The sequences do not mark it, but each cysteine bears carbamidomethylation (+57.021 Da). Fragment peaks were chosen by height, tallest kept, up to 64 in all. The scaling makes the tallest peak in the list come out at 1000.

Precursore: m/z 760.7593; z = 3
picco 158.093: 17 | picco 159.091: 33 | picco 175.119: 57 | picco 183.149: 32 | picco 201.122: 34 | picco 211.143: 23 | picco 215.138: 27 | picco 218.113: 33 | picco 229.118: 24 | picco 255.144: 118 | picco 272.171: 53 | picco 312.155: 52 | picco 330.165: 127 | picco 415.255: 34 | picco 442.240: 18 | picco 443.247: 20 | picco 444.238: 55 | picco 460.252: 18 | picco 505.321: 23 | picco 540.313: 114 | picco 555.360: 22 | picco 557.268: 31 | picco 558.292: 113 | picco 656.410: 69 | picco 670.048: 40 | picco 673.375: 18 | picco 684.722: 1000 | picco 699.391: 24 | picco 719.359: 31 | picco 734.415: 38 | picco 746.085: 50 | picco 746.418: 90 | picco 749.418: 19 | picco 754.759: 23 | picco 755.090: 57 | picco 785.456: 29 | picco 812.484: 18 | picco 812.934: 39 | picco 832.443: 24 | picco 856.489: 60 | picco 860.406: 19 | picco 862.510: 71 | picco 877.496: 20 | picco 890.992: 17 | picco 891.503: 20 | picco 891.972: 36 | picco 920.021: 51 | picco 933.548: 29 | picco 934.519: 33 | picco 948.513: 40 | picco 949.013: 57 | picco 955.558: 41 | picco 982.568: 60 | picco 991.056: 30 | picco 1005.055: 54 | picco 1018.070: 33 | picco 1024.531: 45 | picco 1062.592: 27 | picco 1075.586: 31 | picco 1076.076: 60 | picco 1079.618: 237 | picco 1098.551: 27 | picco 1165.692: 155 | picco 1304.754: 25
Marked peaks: 158.09 is y1-NH3+, 175.12 is y1+, 201.12 is a2+, 229.12 is b2+, 255.14 is y2-NH3+, 272.17 is y2+, 442.24 is b4+, 555.36 is y5+, 557.27 is b5+, 558.29 is b10++, 656.41 is y6+, 684.72 is y19+++, 754.76 is precursor-H2O+++, 755.09 is precursor-NH3+++, 785.46 is y7+, 812.93 is b15++, 856.49 is y8+, 860.41 is b8+, 862.51 is y16++, 891.97 is b17++, 920.02 is y17++, 948.51 is b18++, 949.01 is b18++ isotope, 955.56 is y9+, 1005.06 is b19++, 1018.07 is y19-NH3++, 1075.59 is y20-NH3++, 1098.55 is b10-NH3+, 1165.69 is y11+
Match: IDGRDTTTVRPIVAETGLLPR
Probability correct: 0.99
Modified residues: none | Theoretical neutral mass: 2279.2597 Da | Precursor mass error: -1.6 ppm | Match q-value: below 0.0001 | Source protein: Polyribonucleotide nucleotidyltransferase (pnp, Q5LN23) | Location: 319-339 | Protein's organism: Ruegeria pomeroyi | Observed mass: 2279.256 Da | Residues whose order the peaks leave open: I1-D2, G3-R4, V9-R10, P11-I12
Apparently also in the isolation window: LTDLPPTRPLSIAQ/2 at m/z 761.43, with 215.14 is b2+, 218.11 is y2+, 330.17 is b3+, 443.25 is b4+, 982.57 is y9+, 1079.62 is y10+, 1304.75 is b12+

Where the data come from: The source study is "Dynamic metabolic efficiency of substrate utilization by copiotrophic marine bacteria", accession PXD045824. The study covers Alteromonas macleodii and Ruegeria pomeroyi DSS-3. Peptides were produced with trypsin as the protease. Instrument used: Orbitrap Fusion.